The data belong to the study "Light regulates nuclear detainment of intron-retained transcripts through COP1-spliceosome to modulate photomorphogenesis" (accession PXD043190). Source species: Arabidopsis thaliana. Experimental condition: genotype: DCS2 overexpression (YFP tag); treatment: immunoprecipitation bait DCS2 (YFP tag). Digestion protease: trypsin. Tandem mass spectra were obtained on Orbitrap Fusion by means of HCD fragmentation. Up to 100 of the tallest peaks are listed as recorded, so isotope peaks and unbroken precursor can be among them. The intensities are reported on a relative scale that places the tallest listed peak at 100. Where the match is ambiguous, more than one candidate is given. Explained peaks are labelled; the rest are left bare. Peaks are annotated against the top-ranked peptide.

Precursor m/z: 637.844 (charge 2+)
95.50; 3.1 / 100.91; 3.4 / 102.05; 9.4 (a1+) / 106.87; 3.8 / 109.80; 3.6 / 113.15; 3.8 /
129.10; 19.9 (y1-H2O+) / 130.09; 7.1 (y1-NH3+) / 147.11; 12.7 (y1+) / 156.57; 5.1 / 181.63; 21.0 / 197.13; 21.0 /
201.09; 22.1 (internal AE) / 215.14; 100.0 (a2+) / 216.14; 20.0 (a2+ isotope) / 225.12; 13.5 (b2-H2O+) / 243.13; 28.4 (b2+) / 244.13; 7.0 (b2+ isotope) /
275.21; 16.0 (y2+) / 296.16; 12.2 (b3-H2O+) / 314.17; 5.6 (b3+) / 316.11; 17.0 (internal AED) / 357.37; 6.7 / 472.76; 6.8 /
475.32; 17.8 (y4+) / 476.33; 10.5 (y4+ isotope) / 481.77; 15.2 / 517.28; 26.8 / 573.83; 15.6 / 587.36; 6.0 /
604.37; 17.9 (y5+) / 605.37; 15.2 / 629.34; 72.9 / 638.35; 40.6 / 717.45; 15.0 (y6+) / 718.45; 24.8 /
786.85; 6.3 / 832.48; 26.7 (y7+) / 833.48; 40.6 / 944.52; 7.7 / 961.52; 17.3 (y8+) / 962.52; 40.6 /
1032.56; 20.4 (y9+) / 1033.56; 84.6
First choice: ELAEDIESLKK (0.99)
Chemical formula: C55H95N13O21
Calculated monoisotopic mass: 1273.6765 Da
Observed mass: 1273.673 Da
Stretches of unproven order: E1-L2, S8-L9